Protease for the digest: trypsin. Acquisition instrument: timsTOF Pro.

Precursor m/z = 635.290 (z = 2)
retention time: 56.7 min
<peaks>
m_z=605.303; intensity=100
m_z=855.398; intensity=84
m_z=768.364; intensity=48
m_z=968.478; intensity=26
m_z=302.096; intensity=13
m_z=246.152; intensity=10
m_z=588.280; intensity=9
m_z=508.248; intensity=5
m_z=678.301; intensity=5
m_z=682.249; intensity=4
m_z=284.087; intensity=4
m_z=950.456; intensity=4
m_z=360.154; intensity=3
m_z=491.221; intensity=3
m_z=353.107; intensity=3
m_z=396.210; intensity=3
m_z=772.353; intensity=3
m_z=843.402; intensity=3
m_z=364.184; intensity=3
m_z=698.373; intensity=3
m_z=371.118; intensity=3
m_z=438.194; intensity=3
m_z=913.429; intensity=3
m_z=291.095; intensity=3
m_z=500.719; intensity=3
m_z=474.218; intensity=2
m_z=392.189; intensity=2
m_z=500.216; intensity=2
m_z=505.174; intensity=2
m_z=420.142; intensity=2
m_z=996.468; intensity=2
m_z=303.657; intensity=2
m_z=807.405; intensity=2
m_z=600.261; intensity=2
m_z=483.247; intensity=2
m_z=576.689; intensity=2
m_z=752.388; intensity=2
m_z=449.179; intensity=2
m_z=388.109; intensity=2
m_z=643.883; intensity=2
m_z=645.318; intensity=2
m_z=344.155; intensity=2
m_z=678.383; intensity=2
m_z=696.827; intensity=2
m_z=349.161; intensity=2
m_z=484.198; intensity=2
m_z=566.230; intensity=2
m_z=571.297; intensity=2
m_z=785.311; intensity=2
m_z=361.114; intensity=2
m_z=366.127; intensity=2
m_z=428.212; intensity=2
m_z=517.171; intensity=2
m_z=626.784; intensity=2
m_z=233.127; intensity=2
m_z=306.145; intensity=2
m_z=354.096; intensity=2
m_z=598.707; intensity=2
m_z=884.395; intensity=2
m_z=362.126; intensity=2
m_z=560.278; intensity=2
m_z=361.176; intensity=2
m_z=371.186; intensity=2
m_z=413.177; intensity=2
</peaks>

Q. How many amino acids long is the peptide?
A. 11 amino acid residues.

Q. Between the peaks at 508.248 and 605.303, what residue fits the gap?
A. The gap amounts to 97.055; the matching residue is proline (P) at residue mass 97.053.

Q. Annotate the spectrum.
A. 246.152 y2 +AR, 361.176 y3 +D, 508.248 y4 +F, 605.303 y5 +P, 768.364 y6 +Y, 855.398 y7 +S, 968.478 y8 +L, 302.096 b3 +DGE, 344.155 y3-17, 491.221 y4-17, 588.280 y5-17, 950.456 y8-18, 284.087 b3-18, 484.198 b5-18, 626.784 parent-17^2, 360.154 PFD internal, 364.184 LSY internal

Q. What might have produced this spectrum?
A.
  DGELSYPFDAR, 99%